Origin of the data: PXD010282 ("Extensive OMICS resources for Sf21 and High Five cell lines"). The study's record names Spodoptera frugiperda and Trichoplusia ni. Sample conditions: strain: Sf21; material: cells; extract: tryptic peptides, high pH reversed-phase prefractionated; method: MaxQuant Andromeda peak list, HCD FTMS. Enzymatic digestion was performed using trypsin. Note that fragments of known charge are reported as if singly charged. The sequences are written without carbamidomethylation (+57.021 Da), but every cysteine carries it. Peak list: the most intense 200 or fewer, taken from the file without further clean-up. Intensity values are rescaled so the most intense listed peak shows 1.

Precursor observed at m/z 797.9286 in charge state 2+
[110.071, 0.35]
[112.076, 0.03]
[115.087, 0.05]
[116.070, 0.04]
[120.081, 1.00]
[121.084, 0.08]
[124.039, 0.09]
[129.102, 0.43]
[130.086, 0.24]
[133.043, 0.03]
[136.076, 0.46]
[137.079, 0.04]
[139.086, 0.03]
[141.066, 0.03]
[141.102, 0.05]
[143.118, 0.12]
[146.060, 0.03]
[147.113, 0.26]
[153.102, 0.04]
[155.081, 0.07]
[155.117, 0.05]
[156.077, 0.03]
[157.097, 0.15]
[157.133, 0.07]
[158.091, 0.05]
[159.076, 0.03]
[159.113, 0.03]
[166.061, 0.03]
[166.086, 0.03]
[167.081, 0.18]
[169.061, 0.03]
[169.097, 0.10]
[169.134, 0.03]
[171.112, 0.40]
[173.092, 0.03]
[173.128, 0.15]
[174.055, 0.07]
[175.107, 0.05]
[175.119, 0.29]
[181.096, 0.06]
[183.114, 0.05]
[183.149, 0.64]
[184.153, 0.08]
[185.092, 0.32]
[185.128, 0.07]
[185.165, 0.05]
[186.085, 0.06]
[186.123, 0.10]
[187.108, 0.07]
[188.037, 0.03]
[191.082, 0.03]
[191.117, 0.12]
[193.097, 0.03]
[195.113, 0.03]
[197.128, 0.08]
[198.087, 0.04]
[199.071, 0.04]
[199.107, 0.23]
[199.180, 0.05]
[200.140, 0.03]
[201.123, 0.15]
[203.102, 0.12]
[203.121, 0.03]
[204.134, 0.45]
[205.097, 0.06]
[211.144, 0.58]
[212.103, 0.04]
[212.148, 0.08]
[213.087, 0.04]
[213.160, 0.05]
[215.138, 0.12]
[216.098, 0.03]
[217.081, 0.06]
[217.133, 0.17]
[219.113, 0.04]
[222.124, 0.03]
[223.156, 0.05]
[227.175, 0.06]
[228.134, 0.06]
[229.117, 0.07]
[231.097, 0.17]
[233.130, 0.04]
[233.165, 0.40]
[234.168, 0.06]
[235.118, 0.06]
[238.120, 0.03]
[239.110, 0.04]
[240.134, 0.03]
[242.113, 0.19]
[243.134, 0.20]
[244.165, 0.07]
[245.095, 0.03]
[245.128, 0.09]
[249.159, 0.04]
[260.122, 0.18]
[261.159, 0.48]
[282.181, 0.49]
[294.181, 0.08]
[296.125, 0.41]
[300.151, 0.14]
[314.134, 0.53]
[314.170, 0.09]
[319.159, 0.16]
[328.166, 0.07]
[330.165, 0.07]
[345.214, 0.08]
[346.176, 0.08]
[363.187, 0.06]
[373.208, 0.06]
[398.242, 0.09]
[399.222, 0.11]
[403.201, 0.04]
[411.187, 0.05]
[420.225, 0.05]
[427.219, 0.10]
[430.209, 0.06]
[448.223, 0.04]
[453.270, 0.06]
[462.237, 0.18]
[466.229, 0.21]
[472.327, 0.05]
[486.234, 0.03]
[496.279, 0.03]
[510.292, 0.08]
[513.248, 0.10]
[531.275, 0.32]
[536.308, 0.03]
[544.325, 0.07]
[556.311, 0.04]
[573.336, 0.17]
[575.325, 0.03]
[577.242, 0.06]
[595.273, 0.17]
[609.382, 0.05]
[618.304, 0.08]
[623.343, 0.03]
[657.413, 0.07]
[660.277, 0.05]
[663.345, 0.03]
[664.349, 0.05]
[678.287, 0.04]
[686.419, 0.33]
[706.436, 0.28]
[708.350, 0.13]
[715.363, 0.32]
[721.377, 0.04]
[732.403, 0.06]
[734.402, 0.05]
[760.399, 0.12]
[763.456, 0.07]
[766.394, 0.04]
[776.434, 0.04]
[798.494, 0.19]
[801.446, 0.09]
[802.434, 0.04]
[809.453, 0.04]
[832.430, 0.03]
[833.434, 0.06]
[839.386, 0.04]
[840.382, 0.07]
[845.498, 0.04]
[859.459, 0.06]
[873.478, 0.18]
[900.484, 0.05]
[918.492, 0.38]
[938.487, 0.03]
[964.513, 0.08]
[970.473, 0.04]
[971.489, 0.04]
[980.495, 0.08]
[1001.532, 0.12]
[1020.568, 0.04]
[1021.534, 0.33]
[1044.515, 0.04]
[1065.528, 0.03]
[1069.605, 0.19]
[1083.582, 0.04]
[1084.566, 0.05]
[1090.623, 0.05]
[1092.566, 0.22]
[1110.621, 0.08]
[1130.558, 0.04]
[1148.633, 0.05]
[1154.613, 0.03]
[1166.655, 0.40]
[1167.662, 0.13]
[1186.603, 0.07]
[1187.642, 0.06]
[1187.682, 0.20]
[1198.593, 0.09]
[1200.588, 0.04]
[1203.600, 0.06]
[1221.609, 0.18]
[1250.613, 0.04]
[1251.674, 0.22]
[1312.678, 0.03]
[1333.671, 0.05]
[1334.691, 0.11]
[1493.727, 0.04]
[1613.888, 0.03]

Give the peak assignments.
imm(F) 120.08
b2 261.16
imm(Y) 136.08
a2 233.17
y6 686.42
y9 1021.53
y1 175.12
y10 1092.57
y11 1221.61
y5 573.34
internal PTVT 399.22
y12 1334.69
internal DLPT 427.22
y7 801.45
internal IEA 314.17
y8 964.51
imm(F) 13C 121.08
a2 13C 234.17
y11-H2O 1203.60
y1-NH3 158.09
b5-H2O 556.31
imm(Y) 13C 137.08

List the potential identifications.
LFIEAGYDLPTVTR
P(correct): 99%

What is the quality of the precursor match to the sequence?
The theoretical m/z is 797.9274, which gives an error of +1.5 ppm.

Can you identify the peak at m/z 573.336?
For m/z 573.336, the assignment is y5: the last 5 residues (PTVTR), charge 1+.